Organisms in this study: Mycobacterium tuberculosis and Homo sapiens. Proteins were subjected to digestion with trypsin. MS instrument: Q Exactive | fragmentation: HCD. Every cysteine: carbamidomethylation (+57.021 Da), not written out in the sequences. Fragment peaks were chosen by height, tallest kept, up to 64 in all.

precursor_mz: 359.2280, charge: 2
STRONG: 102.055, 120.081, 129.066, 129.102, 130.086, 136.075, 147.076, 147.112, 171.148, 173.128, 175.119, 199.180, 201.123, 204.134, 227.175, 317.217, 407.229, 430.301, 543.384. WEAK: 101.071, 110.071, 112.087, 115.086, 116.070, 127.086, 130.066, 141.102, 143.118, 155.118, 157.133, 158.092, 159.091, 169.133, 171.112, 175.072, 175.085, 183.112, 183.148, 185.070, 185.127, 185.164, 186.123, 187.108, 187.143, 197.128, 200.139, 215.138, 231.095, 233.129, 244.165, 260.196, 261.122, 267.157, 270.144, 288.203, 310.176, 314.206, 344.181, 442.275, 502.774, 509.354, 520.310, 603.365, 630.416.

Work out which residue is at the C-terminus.
The residue is lysine (K).

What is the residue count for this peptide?
Residues: 7.

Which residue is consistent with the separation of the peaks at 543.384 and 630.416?
The spacing comes out at 87.032. That corresponds to serine (S), residue mass 87.032.

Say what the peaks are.
147.112 -> y1+ +K | 204.134 -> y2+ +G | 317.217 -> y3+ +L | 430.301 -> y4+ +L | 543.384 -> y5+ +L | 630.416 -> y6+ +S | 175.072 -> b2+ +SS | 129.102 -> y1-H2O+ | 130.086 -> y1-NH3+ | 186.123 -> y2-H2O+ | 187.108 -> y2-NH3+ | 270.144 -> b3-H2O+ | 147.076 -> a2+ | 314.206 -> int. SLL

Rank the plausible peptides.
SSLLLGK
Confidence: 0.99
Close rivals: none found

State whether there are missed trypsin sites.
Missed sites: 0.

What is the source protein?
Scavenger receptor cysteine-rich domain-containing protein DMBT1 (DMBT1, Q9UGM3, Homo sapiens), residues 1833 to 1839.